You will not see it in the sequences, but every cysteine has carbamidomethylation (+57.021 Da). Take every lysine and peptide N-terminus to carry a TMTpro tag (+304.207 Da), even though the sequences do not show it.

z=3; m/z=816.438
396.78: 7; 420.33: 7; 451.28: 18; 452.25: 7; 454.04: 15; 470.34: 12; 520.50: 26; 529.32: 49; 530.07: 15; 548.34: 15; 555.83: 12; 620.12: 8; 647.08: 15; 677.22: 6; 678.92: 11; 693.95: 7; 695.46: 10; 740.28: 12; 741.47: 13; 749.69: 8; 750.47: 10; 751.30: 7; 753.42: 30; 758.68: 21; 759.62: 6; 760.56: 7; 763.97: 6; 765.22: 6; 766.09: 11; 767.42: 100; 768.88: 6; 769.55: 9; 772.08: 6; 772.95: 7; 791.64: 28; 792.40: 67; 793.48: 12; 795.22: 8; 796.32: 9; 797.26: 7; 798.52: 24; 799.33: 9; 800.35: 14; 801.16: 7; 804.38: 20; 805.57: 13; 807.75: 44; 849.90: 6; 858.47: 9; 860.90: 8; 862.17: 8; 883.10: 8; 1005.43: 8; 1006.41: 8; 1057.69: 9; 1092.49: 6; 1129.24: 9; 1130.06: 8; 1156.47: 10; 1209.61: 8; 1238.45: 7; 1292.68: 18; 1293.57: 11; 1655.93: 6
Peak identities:
396.78,y7²⁺
420.33,b6²⁺
470.34,y4
520.50,y10-H2O²⁺ or b8²⁺
529.32,y10²⁺
555.83,b9²⁺
620.12,y11²⁺
647.08,b11-H3PO4²⁺
677.22,y6-H2O
695.46,y6 or b12-H3PO4²⁺
740.28,b5 or y14²⁺
792.40,y7
793.48,y7+i
1057.69,y10
1092.49,b9-H2O
1209.61,b10
1238.45,y11
1292.68,b11-H3PO4
1293.57,b11-H3PO4+i
1655.93,b14
Ranking:
  IGPPAVEAAVT[Phospho]PPAPPQPTPR [90%]
Calculated mass: 2446.2946 Da; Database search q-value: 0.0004; Protein match: Transcription factor Sp2 (Sp2, Q9D2H6); Organism: Mus musculus

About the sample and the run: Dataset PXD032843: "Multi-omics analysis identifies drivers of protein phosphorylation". Source species: Mus musculus. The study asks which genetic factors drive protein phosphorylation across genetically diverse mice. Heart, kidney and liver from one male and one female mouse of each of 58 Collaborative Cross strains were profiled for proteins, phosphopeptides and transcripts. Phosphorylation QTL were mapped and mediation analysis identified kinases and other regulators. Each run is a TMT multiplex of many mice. The sample: strain: Collaborative Cross strains (mixed in multiplex); material: kidney; treatment: fasted 6 hours; extract: Fe-NTA phosphopeptide enrichment; multiplexed samples: male and female mice of 58 Collaborative Cross strains plus pooled reference. Digestion of the proteins employed trypsin. Method used for fragmentation: CID. Fragments were measured at unit resolution, so match them within 0.5 m/z.